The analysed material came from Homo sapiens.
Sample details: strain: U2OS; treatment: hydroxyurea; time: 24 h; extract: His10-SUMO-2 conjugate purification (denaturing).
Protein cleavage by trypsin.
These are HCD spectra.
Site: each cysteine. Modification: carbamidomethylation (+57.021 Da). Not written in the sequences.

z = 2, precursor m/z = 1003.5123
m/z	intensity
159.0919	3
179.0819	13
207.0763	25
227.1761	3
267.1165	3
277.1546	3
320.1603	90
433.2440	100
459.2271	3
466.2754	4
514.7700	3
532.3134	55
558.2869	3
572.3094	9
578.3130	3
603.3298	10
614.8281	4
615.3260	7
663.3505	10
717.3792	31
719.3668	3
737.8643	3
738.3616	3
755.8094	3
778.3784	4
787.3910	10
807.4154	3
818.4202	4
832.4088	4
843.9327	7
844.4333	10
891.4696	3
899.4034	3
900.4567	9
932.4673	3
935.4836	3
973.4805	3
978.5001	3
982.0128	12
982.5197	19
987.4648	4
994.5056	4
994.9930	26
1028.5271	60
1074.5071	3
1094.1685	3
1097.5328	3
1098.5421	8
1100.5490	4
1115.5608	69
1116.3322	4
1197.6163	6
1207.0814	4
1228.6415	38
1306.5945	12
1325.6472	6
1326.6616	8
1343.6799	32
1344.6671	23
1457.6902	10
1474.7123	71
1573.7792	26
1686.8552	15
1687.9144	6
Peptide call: [+43.0058]-YILVMDISPVDNHRYK (confidence 99%)
Modifications: carbamylation on the N-terminus | Chemical formula: C90H140N24O26S | Calculated mass: 2005.0091 Da | Precursor mass error: +0.5 ppm | Matched intensity: 84% | Backbone bonds with an ion: 12 of 15 | Measured neutral mass: 2005.010 Da
Annotation:
y3+	466.28
y4+	603.33
y5+	717.38
y6+	832.41
y8+	1028.53
y8++	514.77
y9+	1115.56
y9++	558.29
y10+	1228.64
y10++	614.83
y11+	1343.68
y12+	1474.71
y12++	737.86
y13+	1573.78
y13++	787.39
y14+	1686.86
y14++	843.93
b1+	207.08
b2+	320.16
b3+	433.24
b4+	532.31
b5+	663.35
b6+	778.38
b7+	891.47
b8+	978.50
y9-H2O+	1097.53
y9-NH3+	1098.54
y11-H2O+	1325.65
y11-NH3+	1326.66
y12-NH3+	1457.69
a1+	179.08
p-H2O++	994.51
p-NH3++	994.99
int. IL	227.18
int. LVMD	459.23
y10++ iso1	615.33
y12++ iso1	738.36
y14++ iso1	844.43